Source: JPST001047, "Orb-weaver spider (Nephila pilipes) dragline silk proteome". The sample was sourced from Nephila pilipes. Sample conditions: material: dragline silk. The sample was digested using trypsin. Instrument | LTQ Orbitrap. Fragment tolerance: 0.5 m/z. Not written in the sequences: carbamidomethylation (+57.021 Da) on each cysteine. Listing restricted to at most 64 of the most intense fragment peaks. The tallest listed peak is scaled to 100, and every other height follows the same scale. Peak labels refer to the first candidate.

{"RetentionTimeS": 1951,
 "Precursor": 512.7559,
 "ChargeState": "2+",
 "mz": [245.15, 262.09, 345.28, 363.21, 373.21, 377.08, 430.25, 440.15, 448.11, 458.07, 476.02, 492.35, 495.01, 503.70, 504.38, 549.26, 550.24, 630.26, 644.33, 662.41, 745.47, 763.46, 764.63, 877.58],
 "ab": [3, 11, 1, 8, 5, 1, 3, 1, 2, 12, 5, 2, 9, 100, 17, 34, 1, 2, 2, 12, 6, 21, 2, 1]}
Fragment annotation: 492.35: y4 | 549.26: y5 | 373.21: y7-18^2 | 430.25: y8-18^2 | 262.09: b2 or y2 | 363.21: y3 or b3 | 662.41: y6 or b6 | 763.46: y7 or b7 | 503.70: parent-18^2 | 550.24: y5+i
Match: FNTIGETSR (99%)
Modified residues: none | Precursor mass error: -1.2 ppm | Matched intensity: 75% | Bond coverage: 2 of 8 | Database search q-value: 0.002 | Organism: Nephila pilipes | Neutral mass: 1023.497 Da | Cleavage: one end was not made by the enzyme